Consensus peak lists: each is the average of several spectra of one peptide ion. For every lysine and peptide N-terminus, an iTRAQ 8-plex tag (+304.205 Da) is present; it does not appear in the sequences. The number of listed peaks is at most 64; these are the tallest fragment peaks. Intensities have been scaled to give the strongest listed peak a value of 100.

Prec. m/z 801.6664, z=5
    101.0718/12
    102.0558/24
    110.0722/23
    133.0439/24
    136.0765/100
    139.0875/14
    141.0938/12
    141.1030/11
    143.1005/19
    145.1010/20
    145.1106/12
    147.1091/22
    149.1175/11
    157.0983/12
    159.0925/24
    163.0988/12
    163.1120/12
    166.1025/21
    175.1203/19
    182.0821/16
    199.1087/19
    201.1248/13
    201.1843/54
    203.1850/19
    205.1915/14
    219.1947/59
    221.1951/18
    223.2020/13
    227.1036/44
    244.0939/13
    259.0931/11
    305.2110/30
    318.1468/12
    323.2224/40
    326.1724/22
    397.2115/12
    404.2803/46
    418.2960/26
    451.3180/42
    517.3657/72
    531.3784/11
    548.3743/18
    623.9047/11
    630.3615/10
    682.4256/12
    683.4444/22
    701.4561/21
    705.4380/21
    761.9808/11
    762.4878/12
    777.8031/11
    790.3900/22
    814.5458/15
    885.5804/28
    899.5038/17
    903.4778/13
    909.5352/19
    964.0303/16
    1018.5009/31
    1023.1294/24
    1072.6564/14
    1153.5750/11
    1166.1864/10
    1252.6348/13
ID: VIPSIAYTEPEVAWVGLTEKEAKEK - good, 90%
Modified residues: only the fixed ones; Formula: C156[13C]28H299N41[15N]4O52; Monoisotopic mass: 4003.2957 Da; Share of listed intensity explained: 38%; Bond coverage: 9 of 24; Protein: Dihydrolipoyl dehydrogenase (lpdA, P0A9P0); Location: 346-370; Organism: Escherichia coli; Order not fixed by the main ion series: P3-S4, Y7-E9, P10-W14, G16-E24
Ion assignments:
136.0765: immonium Y
517.3657: b2+
404.2803: b1+
451.3180: y1+
305.2110: cleaved tag
885.5804: b6+
102.0558: immonium E
159.0925: immonium W
1023.1294: y10++
683.4444: b4-H2O+
326.1724: internal PEV
701.4561: b4+
909.5352: y16+++
814.5458: b5+
1072.6564: y11++
397.2115: internal PEVA
682.4256: y10+++

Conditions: The sample under study is from Escherichia coli. For these spectra the fragmentation method was HCD.